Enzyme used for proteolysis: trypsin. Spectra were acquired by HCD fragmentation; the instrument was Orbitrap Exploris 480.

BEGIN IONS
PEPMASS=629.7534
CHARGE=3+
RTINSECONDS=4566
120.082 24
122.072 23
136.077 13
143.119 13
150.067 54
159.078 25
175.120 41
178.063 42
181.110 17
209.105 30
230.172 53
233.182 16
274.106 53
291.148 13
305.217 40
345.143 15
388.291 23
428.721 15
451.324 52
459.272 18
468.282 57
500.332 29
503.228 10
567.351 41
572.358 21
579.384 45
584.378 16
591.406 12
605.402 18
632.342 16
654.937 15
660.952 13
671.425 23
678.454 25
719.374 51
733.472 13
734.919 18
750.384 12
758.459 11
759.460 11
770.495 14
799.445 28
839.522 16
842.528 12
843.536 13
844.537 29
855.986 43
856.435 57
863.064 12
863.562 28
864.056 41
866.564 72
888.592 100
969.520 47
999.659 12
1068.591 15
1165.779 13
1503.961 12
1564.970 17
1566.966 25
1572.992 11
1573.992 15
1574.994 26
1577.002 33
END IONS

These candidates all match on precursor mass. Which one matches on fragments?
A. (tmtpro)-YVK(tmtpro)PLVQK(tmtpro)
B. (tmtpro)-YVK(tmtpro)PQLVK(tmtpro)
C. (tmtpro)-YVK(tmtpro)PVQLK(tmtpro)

The answer is A, (tmtpro)-YVK(tmtpro)PLVQK(tmtpro).

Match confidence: 99%
Fragment ions: 136.077 is imm(Y); 305.217 is whole tag; 451.324 is y1; 468.282 is b1; 500.332 is b3^2; 567.351 is b2; 579.384 is y2; 605.402 is b5^2; 654.937 is b6^2; 660.952 is y6^2; 678.454 is y3; 888.592 is y5; 999.659 is b3